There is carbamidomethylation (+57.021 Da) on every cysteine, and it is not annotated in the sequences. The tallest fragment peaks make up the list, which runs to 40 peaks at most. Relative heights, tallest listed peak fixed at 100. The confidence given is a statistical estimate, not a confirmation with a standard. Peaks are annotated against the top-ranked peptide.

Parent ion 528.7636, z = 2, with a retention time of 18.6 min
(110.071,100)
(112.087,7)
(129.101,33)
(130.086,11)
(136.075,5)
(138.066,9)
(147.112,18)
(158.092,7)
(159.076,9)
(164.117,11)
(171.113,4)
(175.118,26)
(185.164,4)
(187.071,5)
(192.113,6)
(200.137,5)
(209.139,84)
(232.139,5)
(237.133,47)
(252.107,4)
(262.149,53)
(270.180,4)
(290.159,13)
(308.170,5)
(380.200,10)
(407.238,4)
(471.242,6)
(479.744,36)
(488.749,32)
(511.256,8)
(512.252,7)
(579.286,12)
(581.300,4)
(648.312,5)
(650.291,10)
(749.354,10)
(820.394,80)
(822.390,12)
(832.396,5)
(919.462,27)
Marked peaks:
- y1, 175.12
- y2, 262.15
- y5, 650.29
- y6, 749.35
- y7, 820.39
- y8, 919.46
- b2, 237.13
- b3, 308.17
- b4, 407.24
- y1-NH3, 158.09
- b3-H2O, 290.16
- a2, 209.14
- int(VA), 171.11
- int(VAV), 270.18
- H immonium, 110.07
- R-NH3 immonium, 112.09
Proposed peptide: HVAVICDSR (confidence 99%)
PTMs: only the fixed ones | Molecular formula: C43H73N15O14S | Calculated mass: 1055.5182 Da | Error: -5.3 ppm | Bond coverage: 6 of 8 | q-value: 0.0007 | Protein: DNA-binding protein SMUBP-2 (IGHMBP2, P38935) | Precursor neutral mass: 1055.513 Da

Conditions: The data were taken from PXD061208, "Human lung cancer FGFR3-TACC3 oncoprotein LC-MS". The sample analysed here came from Homo sapiens. The proteins underwent trypsin digestion. The instrument in this experiment was Orbitrap Exploris 480; ions were fragmented by HCD.